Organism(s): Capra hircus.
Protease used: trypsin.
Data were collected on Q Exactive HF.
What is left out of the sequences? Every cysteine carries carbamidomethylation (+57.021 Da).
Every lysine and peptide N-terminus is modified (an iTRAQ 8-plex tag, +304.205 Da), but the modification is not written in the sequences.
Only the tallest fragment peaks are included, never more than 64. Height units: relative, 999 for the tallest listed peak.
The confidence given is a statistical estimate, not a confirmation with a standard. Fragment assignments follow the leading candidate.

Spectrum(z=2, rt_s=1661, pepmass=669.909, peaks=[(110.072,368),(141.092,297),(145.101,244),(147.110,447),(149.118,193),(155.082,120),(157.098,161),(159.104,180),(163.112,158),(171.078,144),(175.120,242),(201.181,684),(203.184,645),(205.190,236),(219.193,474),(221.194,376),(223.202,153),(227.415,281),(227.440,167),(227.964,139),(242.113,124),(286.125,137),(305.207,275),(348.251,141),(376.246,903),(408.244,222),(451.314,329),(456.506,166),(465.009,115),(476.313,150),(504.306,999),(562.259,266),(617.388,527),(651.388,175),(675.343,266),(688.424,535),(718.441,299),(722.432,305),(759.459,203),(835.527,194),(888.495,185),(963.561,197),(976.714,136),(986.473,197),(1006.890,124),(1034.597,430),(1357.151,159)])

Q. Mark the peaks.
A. 451.314 y1; 651.388 y3; 722.432 y4; 835.527 y5; 963.561 y6; 376.246 b1; 504.306 b2; 617.388 b3; 688.424 b4; 759.459 b5; 888.495 b6; 348.251 a1; 476.313 a2

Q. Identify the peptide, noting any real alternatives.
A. AQIAAEK
Match confidence: 99%

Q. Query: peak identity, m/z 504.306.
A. The peak at m/z 504.306 is b2: the first 2 residues (AQ), charge 1+.

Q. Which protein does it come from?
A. Laminin subunit beta-1 (LAMB1, A0A452G4X2), residues 1661 to 1667 (other genes whose proteins hold it: 1).